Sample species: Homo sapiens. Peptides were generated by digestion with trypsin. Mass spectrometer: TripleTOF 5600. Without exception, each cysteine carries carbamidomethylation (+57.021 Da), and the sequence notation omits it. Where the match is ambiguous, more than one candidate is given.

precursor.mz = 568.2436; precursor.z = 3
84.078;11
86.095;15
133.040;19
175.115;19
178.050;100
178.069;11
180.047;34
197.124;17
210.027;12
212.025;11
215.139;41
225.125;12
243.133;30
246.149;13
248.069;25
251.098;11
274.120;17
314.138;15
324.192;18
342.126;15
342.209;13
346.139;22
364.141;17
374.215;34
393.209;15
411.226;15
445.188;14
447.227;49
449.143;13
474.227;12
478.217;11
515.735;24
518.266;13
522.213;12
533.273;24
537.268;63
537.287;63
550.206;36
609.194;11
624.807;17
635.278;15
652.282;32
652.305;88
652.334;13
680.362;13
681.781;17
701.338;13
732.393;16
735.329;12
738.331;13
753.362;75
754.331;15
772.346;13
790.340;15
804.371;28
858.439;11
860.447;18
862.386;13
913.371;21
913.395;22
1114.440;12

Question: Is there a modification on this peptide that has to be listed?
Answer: No, there is none to report.

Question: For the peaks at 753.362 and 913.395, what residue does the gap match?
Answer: The residue matching the gap of 160.033 is cysteine (C) with carbamidomethylation, residue mass 160.031.

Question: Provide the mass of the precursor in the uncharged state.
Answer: Neutral mass = 3 × (m/z − 1.00728) = 1701.709 Da.

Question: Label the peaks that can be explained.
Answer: 374.215 = y3, 537.287 = y4, 652.305 = y5, 753.362 = y6, 913.395 = y7, 1114.440 = y9, 243.133 = b2, 342.209 = b3, 790.340 = b7, 635.278 = y5-NH3, 735.329 = y6-H2O, 225.125 = b2-H2O, 324.192 = b3-H2O, 411.226 = b4-H2O, 215.139 = a2, 449.143 = int(SCSN), 86.095 = immonium L/I

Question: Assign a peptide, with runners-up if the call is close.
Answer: ELVSCSNCTDYQAR
Confidence: confident

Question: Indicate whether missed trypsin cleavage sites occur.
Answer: There are none.

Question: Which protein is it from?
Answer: Serine--tRNA ligase, cytoplasmic (SARS1, P49591), residues 391 to 404.

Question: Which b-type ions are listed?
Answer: b2, b3 and b7.

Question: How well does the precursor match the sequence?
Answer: The mass error is +0.2 ppm, as the calculated m/z is 568.2435.